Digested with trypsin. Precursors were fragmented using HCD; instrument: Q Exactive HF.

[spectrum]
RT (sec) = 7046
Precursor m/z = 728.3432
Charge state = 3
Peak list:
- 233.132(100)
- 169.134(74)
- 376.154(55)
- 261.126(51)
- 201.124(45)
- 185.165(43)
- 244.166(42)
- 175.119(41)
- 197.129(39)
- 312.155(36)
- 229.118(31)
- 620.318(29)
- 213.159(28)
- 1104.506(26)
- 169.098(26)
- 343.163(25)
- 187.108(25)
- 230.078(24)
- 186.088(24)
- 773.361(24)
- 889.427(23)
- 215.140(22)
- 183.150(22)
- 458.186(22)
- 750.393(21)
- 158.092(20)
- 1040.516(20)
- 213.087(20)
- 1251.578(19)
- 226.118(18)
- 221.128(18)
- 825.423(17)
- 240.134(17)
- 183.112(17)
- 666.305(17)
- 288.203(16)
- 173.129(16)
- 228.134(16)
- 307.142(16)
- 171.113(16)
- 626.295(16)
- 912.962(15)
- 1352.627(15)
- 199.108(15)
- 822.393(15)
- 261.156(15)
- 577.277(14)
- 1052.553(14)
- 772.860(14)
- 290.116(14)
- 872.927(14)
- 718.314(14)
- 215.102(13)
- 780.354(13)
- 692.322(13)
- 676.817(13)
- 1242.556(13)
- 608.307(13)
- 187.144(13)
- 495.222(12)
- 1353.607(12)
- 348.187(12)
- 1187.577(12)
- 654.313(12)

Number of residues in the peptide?
The peptide is 19 residues long.

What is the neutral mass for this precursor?
2182.008 Da [(m/z − 1.00728) × 3].

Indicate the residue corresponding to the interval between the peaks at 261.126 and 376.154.
It works out to 115.028, which fits aspartate (D) (residue mass 115.027).

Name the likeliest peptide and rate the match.
1. M[Oxidation]LDLNDLTFSQGSHLM[Oxidation]SNK, probability 0.99

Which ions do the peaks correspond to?
b2-64: 197.129
a2: 233.132
b2: 261.126
y2: 261.156
b3-64: 312.155
DLN internal: 343.163
y3: 348.187
b3: 376.154
DLND internal: 458.186
y4: 495.222
y5: 608.307
y11^2: 626.295
b6-64: 654.313
y12^2: 676.817
b6: 718.314
y8-64: 825.423
y8: 889.427
y10-64: 1040.516
y10: 1104.506
y11-64: 1187.577
y11: 1251.578
y12: 1352.627